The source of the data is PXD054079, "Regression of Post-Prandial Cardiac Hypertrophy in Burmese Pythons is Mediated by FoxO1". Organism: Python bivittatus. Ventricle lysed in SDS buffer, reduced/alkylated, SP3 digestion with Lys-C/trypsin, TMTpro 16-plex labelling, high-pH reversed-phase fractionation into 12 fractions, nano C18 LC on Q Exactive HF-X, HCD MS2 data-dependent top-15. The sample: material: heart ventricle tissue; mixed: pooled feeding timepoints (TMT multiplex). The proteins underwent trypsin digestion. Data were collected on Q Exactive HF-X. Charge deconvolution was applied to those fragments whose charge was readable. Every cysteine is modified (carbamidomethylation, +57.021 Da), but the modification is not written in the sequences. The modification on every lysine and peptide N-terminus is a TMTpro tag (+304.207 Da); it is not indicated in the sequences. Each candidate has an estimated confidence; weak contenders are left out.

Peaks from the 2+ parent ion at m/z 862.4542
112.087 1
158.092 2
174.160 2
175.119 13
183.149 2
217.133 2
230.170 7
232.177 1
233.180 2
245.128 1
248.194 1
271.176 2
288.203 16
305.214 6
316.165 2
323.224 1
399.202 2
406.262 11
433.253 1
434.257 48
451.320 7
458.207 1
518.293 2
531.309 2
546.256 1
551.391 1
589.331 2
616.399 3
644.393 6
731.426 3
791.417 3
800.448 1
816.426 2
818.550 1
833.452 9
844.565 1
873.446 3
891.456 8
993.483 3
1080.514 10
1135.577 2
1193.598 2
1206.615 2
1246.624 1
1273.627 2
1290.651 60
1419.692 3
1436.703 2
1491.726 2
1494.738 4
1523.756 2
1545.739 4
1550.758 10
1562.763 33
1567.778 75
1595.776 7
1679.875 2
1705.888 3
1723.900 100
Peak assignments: 1723.900 -> prec | 1290.651 -> y11 | 434.257 -> b1 | 288.203 -> y2 | 175.119 -> y1 | 406.262 -> a1 | 1080.514 -> y9 | 833.452 -> y7 | 891.456 -> b5 | 305.214 -> whole tag | 644.393 -> b3 | 993.483 -> y8 | 731.426 -> b4 | 616.399 -> a3 | 873.446 -> b5-H2O | 1273.627 -> y11-NH3 | 271.176 -> y2-NH3 | 1135.577 -> b7 | 816.426 -> y7-NH3 | 217.133 -> int(PF-CO) | 531.309 -> b2 | 1193.598 -> y10 | 1436.703 -> b10 | 589.331 -> y5 | 518.293 -> y4 | 158.092 -> y1-NH3 | 316.165 -> int(PFA) | 1206.615 -> b8 | 458.207 -> int(PISC) | 245.128 -> int(PF) | 112.087 -> imm(R-NH3) | 546.256 -> int(PFATE)
ID: EPISCPFATELR
Match probability: 99%
Mods: only the fixed ones
Monoisotopic mass: 1722.8935 Da
Error: +0.2 ppm
Matched intensity: 65%
Bonds covered: 9 of 11
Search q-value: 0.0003
Protein: von Willebrand factor (VWF, A0A9F2R5I8)
Species: Python bivittatus